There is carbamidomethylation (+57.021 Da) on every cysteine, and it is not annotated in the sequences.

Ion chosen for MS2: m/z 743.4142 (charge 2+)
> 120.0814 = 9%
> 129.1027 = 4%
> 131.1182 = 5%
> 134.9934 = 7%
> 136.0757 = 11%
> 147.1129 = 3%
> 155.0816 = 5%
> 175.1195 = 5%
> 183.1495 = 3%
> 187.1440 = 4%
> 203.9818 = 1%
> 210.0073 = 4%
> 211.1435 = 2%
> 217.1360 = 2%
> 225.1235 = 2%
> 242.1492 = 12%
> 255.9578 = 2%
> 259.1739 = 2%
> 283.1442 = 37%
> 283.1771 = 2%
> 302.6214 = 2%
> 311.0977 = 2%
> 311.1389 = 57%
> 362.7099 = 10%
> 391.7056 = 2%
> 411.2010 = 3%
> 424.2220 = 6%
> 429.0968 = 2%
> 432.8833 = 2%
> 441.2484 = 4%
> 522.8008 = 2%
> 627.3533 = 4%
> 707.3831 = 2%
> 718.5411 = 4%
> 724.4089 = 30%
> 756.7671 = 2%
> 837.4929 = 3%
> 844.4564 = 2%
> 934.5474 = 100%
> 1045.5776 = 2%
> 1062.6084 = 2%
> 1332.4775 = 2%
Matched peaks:
  175.12 y1
  627.35 y7
  724.41 y8
  362.71 y8++
  837.49 y9
  934.55 y10
  1062.61 y11
  311.14 b2
  424.22 b3
  707.38 y8-NH3
  1045.58 y11-NH3
  283.14 a2
  183.15 internal PL-CO
  211.14 internal PL
  242.15 internal LQ
  120.08 immonium F
  136.08 immonium Y
Best candidate: FYLQPLPPAAAAAR (0.99)
Modifications: none | Formula: C71H108N18O17 | Theoretical neutral mass: 1484.8140 Da | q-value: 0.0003 | From protein: Uncharacterized protein (BRADI_1g25430v3, A0A2K2DL14) | Residues: 158-171 | Species: Brachypodium distachyon | Precursor neutral mass: 1484.814 Da

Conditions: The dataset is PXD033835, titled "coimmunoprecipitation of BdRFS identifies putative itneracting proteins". The sample was prepared from Brachypodium distachyon. The sample: material: leaf; health: healthy; extract: co-immunoprecipitation eluate, in-gel trypsin digest. Enzyme: trypsin. Instrument for these spectra: Q Exactive HF. The software merged each recognised isotope cluster into one peak at charge 1.